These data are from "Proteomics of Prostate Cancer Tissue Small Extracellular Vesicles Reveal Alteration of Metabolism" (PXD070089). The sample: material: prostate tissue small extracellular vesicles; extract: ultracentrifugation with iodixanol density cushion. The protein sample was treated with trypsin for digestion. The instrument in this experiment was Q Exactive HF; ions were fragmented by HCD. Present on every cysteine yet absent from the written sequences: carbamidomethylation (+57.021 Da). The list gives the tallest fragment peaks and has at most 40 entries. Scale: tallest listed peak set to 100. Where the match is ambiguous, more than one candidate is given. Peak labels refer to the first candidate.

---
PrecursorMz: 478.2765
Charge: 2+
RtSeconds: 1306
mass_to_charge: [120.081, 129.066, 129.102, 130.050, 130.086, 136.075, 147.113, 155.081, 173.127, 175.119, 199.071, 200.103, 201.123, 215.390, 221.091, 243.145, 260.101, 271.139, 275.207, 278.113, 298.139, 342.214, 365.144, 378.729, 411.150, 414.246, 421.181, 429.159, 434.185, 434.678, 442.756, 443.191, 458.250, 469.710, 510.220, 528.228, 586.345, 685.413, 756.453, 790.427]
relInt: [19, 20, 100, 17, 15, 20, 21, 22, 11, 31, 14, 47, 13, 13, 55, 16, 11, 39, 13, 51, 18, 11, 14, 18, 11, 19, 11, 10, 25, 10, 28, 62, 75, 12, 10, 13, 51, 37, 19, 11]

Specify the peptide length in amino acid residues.
Number of residues: 9.

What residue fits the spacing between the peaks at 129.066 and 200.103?
The gap equals 71.037 and corresponds to alanine (A), which has a residue mass of 71.037.

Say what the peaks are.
{"y1": 175.119, "y3": 458.250, "y4": 586.345, "y5": 685.413, "y6": 756.453, "y6^2": 378.729, "y7^2": 414.246, "y8^2": 442.756, "b2": 129.066, "b3": 200.103, "b4": 271.139, "a4": 243.145}

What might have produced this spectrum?
AGAAVKPWR
Est. probability: 99%
Other possibilities: none in contention

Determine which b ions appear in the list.
b2, b3 and b4.

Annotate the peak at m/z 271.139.
The identity of the m/z 271.139 peak is b4: the first 4 residues (AGAA), charge 1+.

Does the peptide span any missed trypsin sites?
None were missed.